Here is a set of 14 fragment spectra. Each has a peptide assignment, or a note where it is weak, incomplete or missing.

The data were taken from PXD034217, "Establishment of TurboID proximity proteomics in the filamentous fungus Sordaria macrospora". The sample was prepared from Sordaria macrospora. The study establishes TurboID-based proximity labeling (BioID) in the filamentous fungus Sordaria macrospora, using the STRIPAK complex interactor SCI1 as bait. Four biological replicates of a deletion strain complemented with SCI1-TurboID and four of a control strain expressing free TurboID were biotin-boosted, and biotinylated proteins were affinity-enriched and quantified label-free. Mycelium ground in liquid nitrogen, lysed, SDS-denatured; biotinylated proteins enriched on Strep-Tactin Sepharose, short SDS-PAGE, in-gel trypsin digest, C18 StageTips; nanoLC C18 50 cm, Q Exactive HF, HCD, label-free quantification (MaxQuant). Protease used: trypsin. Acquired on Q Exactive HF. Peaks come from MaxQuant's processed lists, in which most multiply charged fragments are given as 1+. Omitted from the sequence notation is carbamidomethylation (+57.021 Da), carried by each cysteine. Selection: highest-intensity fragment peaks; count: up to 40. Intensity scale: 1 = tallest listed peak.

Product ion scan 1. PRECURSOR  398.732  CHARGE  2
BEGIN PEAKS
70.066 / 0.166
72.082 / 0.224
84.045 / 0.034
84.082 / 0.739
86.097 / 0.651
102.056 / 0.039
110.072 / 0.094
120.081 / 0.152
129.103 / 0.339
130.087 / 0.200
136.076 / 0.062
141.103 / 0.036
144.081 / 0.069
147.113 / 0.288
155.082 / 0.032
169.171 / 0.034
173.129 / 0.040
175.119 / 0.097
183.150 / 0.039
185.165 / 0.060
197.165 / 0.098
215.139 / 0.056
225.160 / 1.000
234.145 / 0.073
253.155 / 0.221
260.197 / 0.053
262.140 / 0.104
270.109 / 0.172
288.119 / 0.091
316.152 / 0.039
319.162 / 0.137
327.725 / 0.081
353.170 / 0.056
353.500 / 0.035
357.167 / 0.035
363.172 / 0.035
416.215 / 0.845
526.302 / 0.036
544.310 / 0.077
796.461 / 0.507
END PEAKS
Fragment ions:
70.066 imm P
84.082 imm K-NH3
86.097 imm L/I
129.103 y1-H2O
130.087 y1-NH3
147.113 y1
262.140 y2
270.109 internal PGS[Formyl]
319.162 y3
416.215 y4
796.461 precursor
Top candidate: LIGPPGS[Formyl]K
Chance of being right: 0.85
Other possibilities: anything else [0.15]
Organism: Sordaria macrospora | Stretches of unproven order: L1-P4

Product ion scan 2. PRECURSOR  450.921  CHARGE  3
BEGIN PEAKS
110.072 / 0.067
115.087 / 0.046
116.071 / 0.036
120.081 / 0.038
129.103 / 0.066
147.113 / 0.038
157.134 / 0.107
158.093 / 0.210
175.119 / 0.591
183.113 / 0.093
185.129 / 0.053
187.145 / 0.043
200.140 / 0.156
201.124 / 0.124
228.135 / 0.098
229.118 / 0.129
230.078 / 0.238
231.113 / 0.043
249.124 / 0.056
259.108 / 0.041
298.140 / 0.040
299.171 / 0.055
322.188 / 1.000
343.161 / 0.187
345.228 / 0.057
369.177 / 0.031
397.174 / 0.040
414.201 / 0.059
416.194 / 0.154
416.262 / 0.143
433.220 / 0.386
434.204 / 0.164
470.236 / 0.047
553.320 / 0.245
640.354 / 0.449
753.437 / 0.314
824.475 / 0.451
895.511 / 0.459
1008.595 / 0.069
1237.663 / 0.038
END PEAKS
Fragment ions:
110.072 imm H
157.134 internal LA-CO
158.093 y1-NH3
175.119 y1
185.129 internal LA
200.140 internal NL-CO
201.124 a2
228.135 internal NL
229.118 b2
230.078 internal DN
299.171 internal NLA
343.161 b3
345.228 y3
414.201 internal DNLA
416.262 y4
553.320 y5
640.354 y6
753.437 y7
824.475 y8
895.511 y9
1008.595 y10
1237.663 y12
Top candidate: IDNLAALSHAVAR
Chance of being right: 0.99
Organism: Sordaria macrospora | Cleavage: one end was not made by the enzyme | Stretches of unproven order: V11-A12

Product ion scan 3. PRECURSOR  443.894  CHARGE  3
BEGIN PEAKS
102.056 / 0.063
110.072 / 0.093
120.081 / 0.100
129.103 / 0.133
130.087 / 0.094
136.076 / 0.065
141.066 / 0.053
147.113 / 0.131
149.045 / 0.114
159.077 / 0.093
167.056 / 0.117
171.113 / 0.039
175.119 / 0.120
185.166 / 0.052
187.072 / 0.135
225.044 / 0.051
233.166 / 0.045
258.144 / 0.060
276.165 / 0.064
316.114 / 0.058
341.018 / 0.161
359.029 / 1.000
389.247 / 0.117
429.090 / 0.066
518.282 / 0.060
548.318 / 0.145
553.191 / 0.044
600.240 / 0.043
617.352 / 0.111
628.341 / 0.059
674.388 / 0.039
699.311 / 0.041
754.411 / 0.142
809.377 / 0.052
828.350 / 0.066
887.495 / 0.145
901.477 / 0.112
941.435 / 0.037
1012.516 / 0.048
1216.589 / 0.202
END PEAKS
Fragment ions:
102.056 imm E
110.072 imm H
120.081 imm F
129.103 y1-H2O
130.087 y1-NH3
147.113 y1
171.113 b2
258.144 y2-H2O
316.114 internal GEE
389.247 y3
518.282 y4
617.352 y5
754.411 y6
901.477 y7
941.435 b8
1012.516 y8-H2O
1216.589 y10
Top candidate: IGEEFHVELEK
Chance of being right: 0.99
Organism: Sordaria macrospora | Cleavage: one end was not made by the enzyme | Stretches of unproven order: L9-E10

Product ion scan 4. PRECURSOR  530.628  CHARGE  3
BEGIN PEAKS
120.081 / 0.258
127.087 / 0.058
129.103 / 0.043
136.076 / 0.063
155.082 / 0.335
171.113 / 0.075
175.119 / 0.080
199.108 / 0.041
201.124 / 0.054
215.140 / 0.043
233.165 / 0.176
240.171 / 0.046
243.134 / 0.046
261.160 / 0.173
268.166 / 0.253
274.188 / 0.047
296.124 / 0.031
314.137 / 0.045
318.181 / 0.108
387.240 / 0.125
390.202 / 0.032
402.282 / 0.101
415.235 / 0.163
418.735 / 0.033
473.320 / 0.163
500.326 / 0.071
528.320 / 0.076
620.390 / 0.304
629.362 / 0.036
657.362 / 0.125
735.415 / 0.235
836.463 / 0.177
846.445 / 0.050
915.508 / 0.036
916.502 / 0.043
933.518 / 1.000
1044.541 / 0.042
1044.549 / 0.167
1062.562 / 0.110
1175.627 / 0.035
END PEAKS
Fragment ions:
120.081 imm F
127.087 a2
155.082 b2
171.113 internal GL
175.119 y1
199.108 internal PT
215.140 internal LE-CO
233.165 internal LF-CO
240.171 a3
243.134 internal LE
261.160 internal LF
268.166 b3
274.188 y2
296.124 internal PTD-H2O
314.137 internal PTD
318.181 internal GLF
387.240 a4
390.202 internal FLE
402.282 y3
415.235 b4
418.735 y7++
473.320 y4
500.326 a5
528.320 b5
620.390 y5
629.362 a6
657.362 b6
735.415 y6
836.463 y7
915.508 y8-H2O
933.518 y8
1044.549 y9-H2O
1062.562 y9
Top candidate: PGLFLEPTDFAKVR
Chance of being right: 0.99
Organism: Sordaria macrospora | Stretches of unproven order: P1-G2

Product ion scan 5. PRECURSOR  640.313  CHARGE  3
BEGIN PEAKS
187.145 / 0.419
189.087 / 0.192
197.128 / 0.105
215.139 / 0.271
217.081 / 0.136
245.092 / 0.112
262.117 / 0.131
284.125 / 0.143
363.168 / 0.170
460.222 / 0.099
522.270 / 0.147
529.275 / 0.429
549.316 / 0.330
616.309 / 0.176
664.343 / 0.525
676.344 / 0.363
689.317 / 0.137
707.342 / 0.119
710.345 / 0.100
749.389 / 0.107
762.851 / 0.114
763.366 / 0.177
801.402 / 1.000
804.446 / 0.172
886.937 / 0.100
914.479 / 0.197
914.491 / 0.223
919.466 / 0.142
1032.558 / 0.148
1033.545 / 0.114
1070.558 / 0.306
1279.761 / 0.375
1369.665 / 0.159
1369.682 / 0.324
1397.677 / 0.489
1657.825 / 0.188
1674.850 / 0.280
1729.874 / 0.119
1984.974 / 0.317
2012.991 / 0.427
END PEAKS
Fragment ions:
245.092 b2-NH3
262.117 b2
363.168 b3
529.275 y5
676.344 y6
804.446 y7
919.466 y8
1032.558 y9
1657.825 y14
Top candidate: FNTDFYVLDKFPEGAR
Chance of being right: 0.90
Organism: Sordaria macrospora | Stretches of unproven order: F1-N2, D4-V7, P12-R16

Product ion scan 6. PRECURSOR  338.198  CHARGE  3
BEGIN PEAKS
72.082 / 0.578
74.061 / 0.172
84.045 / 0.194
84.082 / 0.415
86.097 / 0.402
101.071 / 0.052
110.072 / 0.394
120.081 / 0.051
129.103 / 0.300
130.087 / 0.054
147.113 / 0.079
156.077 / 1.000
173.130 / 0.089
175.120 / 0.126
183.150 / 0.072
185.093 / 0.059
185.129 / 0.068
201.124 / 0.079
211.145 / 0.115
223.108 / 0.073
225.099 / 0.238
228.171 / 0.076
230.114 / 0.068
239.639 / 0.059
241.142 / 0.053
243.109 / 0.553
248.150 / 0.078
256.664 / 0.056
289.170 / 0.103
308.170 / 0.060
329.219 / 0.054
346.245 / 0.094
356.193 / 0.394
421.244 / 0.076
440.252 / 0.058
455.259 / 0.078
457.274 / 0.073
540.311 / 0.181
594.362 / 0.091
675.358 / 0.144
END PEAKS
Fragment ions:
72.082 imm V
74.061 imm T
84.045 imm Q-NH3
84.082 imm K-NH3
86.097 imm L/I
101.071 imm Q
110.072 imm H
156.077 y1
173.130 internal VT-CO
201.124 internal VT
211.145 b2-NH3
225.099 y2-H2O
228.171 b2
230.114 internal TQ
243.109 y2
329.219 b3
356.193 y3
440.252 b4-NH3
455.259 y4
457.274 b4
540.311 b5-H2O
Top candidate: KVTQTVLSH
Chance of being right: 0.99
Organism: Sordaria macrospora | Cleavage: one end was not made by the enzyme | Stretches of unproven order: K1-V2

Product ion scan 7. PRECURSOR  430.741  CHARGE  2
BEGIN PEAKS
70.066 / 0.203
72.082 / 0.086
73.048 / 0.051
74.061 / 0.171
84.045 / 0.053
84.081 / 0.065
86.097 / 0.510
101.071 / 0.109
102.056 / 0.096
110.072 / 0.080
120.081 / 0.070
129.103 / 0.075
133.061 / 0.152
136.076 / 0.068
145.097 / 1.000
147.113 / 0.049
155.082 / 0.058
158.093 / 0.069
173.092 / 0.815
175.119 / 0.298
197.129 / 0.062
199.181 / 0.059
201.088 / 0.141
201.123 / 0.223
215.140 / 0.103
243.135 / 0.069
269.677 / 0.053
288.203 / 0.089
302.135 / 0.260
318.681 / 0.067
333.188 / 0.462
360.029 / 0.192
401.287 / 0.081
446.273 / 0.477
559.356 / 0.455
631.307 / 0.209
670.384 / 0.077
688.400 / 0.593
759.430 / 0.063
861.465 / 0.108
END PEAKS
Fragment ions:
74.061 a1
84.045 imm E-H2O
86.097 imm L/I
102.056 imm E
145.097 a2
155.082 b2-H2O
158.093 y1-NH3
173.092 b2
175.119 y1
201.088 internal AE
215.140 internal EL-CO
243.135 internal EL
302.135 b3
333.188 y3
446.273 y4
559.356 y5
670.384 y6-H2O
688.400 y6
759.430 y7
Top candidate: TAELIGTR
Chance of being right: 0.90
Organism: Sordaria macrospora | Stretches of unproven order: G6-T7

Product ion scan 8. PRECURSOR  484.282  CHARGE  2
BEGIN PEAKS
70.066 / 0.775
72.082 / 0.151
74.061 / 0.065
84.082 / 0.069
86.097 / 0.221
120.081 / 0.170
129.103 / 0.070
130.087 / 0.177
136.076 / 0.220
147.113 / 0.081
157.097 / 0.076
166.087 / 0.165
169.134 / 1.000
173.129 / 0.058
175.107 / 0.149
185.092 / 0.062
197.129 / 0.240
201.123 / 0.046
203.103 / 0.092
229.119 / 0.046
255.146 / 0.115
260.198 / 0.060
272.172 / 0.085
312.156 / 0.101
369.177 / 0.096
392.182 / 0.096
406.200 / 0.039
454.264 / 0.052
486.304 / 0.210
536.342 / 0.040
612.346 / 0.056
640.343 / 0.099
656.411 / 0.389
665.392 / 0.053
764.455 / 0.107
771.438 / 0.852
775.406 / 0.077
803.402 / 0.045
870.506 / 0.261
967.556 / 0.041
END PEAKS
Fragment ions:
70.066 imm P
72.082 imm V
74.061 imm T
86.097 imm L/I
169.134 a2
197.129 b2
255.146 y2-NH3
272.172 y2
312.156 b3
369.177 b4
486.304 y4
656.411 y6
771.438 y7
870.506 y8
967.556 precursor
Top candidate: PVDGITLPR
Chance of being right: 0.99
Organism: Sordaria macrospora | Stretches of unproven order: T6-L7, P8-R9

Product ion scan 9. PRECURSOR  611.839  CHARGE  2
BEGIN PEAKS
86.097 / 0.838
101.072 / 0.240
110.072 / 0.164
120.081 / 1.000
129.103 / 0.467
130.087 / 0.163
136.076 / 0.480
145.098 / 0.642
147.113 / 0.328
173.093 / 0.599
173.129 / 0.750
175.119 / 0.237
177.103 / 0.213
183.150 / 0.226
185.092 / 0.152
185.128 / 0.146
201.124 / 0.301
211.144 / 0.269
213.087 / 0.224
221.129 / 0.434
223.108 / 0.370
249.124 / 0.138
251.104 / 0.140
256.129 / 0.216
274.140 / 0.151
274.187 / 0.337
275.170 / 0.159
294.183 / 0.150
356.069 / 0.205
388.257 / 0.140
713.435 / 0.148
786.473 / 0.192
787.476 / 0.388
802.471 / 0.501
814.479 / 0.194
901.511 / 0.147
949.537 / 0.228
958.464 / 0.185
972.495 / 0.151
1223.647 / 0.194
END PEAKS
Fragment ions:
86.097 imm L/I
101.072 imm Q
120.081 imm F
129.103 y1-H2O
130.087 y1-NH3
145.098 a2
147.113 y1
173.093 b2
173.129 internal SI-CO
201.124 internal SI
221.129 internal TF-CO
249.124 internal TF
256.129 b3-H2O
274.140 b3
275.170 y2
388.257 y3
802.471 y7
949.537 y8
Top candidate: TATFSIS[Formyl]VLQK
Chance of being right: 0.45
Other possibilities: TATFS[Formyl]ISVLQK [0.45]
The fragments leave the site open.
Organism: Sordaria macrospora

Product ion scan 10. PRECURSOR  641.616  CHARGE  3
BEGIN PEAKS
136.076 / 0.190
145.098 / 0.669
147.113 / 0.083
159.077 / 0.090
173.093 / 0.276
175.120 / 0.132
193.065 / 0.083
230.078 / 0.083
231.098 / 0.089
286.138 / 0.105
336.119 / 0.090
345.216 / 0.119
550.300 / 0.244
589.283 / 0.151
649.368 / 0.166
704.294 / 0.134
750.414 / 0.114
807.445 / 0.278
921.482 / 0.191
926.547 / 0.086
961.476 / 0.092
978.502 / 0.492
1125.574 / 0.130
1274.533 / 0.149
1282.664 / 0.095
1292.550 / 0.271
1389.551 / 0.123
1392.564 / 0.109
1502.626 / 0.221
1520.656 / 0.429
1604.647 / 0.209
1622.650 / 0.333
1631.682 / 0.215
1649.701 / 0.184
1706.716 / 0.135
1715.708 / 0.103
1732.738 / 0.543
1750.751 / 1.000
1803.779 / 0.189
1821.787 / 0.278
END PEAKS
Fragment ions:
145.098 a2
147.113 y1
173.093 b2
231.098 internal TE
286.138 y5-H2O++
589.283 y5
704.294 y11++
1274.533 y10-H2O
1292.550 y10
1520.656 y12
1631.682 y13-H2O
1649.701 y13
1732.738 y14-H2O
1750.751 y14
1803.779 y15-H2O
1821.787 y15
Top candidate: TATEIDFEFKNPESEK with a calcium ion in place of two protons (+37.947 Da) (unlocalised)
Chance of being right: 0.90
Organism: Sordaria macrospora

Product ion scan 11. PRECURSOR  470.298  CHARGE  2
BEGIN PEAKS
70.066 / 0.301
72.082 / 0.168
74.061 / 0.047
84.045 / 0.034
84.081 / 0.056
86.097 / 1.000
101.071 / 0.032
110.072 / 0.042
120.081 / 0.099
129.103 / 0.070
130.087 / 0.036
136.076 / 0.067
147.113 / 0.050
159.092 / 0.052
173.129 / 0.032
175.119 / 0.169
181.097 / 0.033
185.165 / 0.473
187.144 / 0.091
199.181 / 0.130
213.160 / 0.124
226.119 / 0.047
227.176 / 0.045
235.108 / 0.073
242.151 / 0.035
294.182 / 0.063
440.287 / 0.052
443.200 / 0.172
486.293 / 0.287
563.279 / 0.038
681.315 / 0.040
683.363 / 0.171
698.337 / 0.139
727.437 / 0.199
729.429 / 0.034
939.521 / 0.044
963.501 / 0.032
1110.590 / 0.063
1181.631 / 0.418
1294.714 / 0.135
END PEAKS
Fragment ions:
70.066 imm P
72.082 imm V
84.081 imm K-NH3
86.097 imm L/I
129.103 y1-H2O
130.087 y1-NH3
147.113 y1
185.165 a2
213.160 b2
242.151 internal GAI
486.293 y4
727.437 y7
Top candidate: IVGAIPT[Formyl]IK
Chance of being right: 0.35
Other possibilities: anything else [0.65]

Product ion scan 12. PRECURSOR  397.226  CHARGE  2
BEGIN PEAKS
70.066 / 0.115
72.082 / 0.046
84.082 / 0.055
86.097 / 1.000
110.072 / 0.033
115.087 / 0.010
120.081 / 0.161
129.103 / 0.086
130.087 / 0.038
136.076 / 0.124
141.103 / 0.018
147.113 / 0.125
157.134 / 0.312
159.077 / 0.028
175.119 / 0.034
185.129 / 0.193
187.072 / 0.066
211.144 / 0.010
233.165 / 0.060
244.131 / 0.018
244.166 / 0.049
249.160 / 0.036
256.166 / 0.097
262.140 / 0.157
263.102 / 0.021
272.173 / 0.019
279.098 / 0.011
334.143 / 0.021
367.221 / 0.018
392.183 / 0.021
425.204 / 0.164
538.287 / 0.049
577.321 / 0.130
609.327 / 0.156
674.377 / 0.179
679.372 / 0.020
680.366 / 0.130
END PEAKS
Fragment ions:
84.082 imm K-NH3
86.097 imm L/I
129.103 y1-H2O
130.087 y1-NH3
136.076 imm Y
147.113 y1
157.134 a2
185.129 b2
244.131 y2-H2O
256.166 b3
262.140 y2
279.098 internal YD
392.183 internal LYD
425.204 y3
538.287 y4
609.327 y5
680.366 y6
Top candidate: LAALYDK
Chance of being right: 0.99
Organism: Sordaria macrospora | Cleavage: one end was not made by the enzyme | Stretches of unproven order: none

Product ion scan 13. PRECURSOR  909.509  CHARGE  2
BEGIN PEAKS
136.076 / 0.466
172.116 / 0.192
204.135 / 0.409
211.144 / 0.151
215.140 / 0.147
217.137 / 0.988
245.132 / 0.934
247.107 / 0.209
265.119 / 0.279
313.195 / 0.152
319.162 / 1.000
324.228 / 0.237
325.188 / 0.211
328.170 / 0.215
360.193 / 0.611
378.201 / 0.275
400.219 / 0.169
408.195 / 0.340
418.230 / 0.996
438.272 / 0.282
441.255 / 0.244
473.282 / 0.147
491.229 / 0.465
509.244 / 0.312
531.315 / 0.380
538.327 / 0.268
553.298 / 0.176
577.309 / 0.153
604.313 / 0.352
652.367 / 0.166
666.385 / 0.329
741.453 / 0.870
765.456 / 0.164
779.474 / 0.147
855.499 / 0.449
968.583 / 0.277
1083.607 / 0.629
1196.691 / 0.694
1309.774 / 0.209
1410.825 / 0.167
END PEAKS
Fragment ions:
136.076 imm Y
204.135 y2
211.144 internal PL
215.140 internal TL
217.137 a2
245.132 b2
247.107 internal YT-H2O
265.119 internal YT
319.162 y3
324.228 internal PLI
325.188 internal INP
360.193 internal LYT-H2O
378.201 internal LYT
400.219 y4-H2O
408.195 b3
418.230 y4
438.272 internal INPL
491.229 b4-H2O
509.244 b4
531.315 y5
538.327 internal PLIVN[Deamidated]
604.313 b5-H2O
741.453 y7
855.499 y8
968.583 y9
1083.607 y10
1196.691 y11
1309.774 y12
1410.825 y13
Top candidate: MLYTLLDINPLIVN[Deamidated]GK
Chance of being right: 0.99
Organism: Sordaria macrospora | Stretches of unproven order: M1-L2, P10-L11, G15-K16

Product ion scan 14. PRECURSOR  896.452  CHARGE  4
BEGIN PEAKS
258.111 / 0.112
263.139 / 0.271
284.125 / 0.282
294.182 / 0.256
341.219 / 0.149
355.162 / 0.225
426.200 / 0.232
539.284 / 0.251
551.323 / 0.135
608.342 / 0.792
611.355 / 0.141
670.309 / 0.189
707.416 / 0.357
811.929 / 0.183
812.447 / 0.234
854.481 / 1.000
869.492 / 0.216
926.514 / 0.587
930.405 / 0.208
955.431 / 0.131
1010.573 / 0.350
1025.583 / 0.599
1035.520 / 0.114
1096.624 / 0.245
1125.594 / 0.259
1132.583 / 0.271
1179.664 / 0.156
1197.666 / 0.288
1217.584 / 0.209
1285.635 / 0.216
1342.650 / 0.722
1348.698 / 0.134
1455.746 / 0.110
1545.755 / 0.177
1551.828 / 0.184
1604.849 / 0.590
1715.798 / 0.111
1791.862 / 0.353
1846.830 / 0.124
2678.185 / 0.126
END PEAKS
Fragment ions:
258.111 internal ADA
284.125 internal PAD
294.182 y2
355.162 internal PADA
426.200 internal PADAA
539.284 internal PADAAL
551.323 y5
608.342 y6
707.416 y7
854.481 y8
869.492 b9
926.514 b10
1010.573 y10
1025.583 b11
1096.624 b12
1125.594 y11
1179.664 b13-H2O
1197.666 b13
1285.635 y12
1342.650 y13
1455.746 y14
1551.828 b17
1604.849 b18-H2O
1715.798 y16
Top candidate: LPVVNFAAGGVATPADAALMMELGCDGVFVGSGIFK as its M+1 isotope
Chance of being right: 0.99
Organism: Sordaria macrospora | Stretches of unproven order: L1-G9, P14-A17, A18-M20, M21-E22, G27-V28, S32-I34, F35-K36